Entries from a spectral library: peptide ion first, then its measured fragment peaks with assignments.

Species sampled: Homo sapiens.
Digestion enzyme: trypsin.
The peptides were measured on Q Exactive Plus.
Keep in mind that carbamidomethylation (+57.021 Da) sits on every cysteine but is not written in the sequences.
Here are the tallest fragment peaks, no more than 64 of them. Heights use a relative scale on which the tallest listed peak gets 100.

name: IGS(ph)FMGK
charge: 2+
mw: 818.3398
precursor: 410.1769
120.080   4 [Imm-F]
124.092   3
128.071   3
129.102   5 [y_1-H2O]
136.061   16
204.134   18 [y_2]
215.893   2
221.341   3
246.122   6
274.117   11
329.158   5
335.174   13 [y_3]
462.179   5
608.285   100 [y_6-H3PO4]
$$$$
Confidence: 98%

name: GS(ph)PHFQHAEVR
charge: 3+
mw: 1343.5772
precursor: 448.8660
120.081   13 [Imm-F]
127.050   7 [b_2-H3PO4]
136.062   23
149.024   29
152.056   11
158.092   8 [y_1-NH3]
165.102   3
167.078   13
169.051   2
175.118   33 [y_1]
176.215   2
196.108   47
206.092   12
209.103   2 [internal HA]
224.101   16 [b_3-H3PO4]
227.102   2
235.118   11 [internal PH]
257.148   16
259.109   2
263.132   7
274.187   76 [y_2]
276.133   3 [internal FQ]
285.133   10 [internal HF]
306.166   32 [y_5 2+]
316.139   2
318.650   2 [b_6-H3PO4 2+]
333.166   8
338.143   3 [internal HAE]
341.841   9 [y_8 3+]
344.016   2
345.997   2
360.028   13
362.025   44
364.666   30
373.180   61
374.194   11 [y_9 3+]
378.662   5
385.221   4 [y_3-H2O]
387.176   33 [b_7-H3PO4 2+]
391.524   8
395.179   5
396.527   3
397.198   8
403.229   43 [y_3]
406.532   4
406.867   5
408.698   13
410.530   12
416.206   85 [p-H3PO4 3+]
422.694   10 [b_8-H3PO4 2+]
426.210   5
443.727   16 [y_7 2+]
474.266   100 [y_4]
480.236   6
487.218   7 [b_9-H3PO4 2+]
508.230   16 [b_5-H3PO4]
512.258   53 [y_8 2+]
525.254   9
611.325   38 [y_5]
636.288   42 [b_6-H3PO4]
722.357   9 [y_6-NH3]
739.380   22 [y_6]
886.450   22 [y_7]
$$$$
Confidence: 99%

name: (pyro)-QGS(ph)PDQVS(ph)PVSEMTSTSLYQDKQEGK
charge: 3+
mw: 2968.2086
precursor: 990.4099
129.102   7 [y_1-H2O]
136.061   5
147.112   7 [y_1]
149.044   4
152.056   55
166.072   58
169.134   5 [internal PV-CO]
197.128   4 [internal PV]
201.865   4
204.134   18 [y_2]
213.086   8 [internal PD]
227.065   5
230.113   6
266.149   21
282.106   4
307.031   23
307.138   34
309.155   4
312.049   5
315.164   7 [y_3-H2O]
317.107   17
333.183   4
335.133   22 [b_4-H3PO4]
341.147   34 [internal PDQ]
363.123   5
403.052   5
426.197   5
430.190   9
444.208   9 [y_4-NH3]
450.160   100 [b_5-H3PO4]
454.226   6
467.189   26
487.214   26
498.242   7 [y_8 2+]
515.043   5
548.137   29 [b_5]
560.205   25
565.161   21
578.218   92 [b_6-H3PO4]
589.328   28 [y_5]
676.197   18 [b_6]
704.357   19 [y_6]
742.863   14 [y_13 2+]
814.387   12
832.411   20 [y_7]
916.421   54 [y_16 2+]
995.469   46 [y_8]
1014.481   90 [y_18 2+]
1039.990   23
1040.472   23
1048.988   73 [y_19-H3PO4 2+]
1087.509   38
1098.529   74 [y_20-H3PO4 2+]
1195.591   29 [y_10]
1296.643   17 [y_11]
$$$$
Confidence: 99%

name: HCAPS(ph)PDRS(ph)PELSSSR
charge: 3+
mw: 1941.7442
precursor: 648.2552
129.102   3
136.062   31
138.066   3
152.056   21
155.092   37
175.119   11 [y_1]
202.081   9
204.080   3
227.102   2 [internal PE]
253.075   3
260.114   33
270.101   7 [a_2]
281.069   12
298.096   85 [b_2]
312.051   3
330.059   3
349.183   3 [y_3]
351.123   35 [b_3-H2O]
369.133   28 [b_3]
436.214   14 [y_4]
438.205   10
452.198   10 [b_8-H3PO4 2+]
486.707   31
500.761   31 [y_9-H3PO4 2+]
535.201   52
549.302   15 [y_5]
549.752   24 [y_9 2+]
572.273   14
576.934   9
582.936   64
588.940   26
598.808   9
606.800   96 [y_11-H3PO4 2+]
609.592   11
615.596   73 [p-H3PO4 3+]
615.807   12
621.930   8
641.313   14
655.791   57 [y_11 2+]
681.314   8
689.835   87
698.843   21
704.295   27
710.349   9
716.851   9
725.356   66
734.365   14
738.829   28 [y_13-H3PO4 2+]
765.335   9
774.343   27 [y_14-H3PO4 2+]
775.393   100 [y_7]
796.364   28
805.372   83
814.379   29
844.412   11 [y_8-H3PO4]
845.840   15
854.363   31 [y_15-H3PO4 2+]
$$$$
Confidence: 99%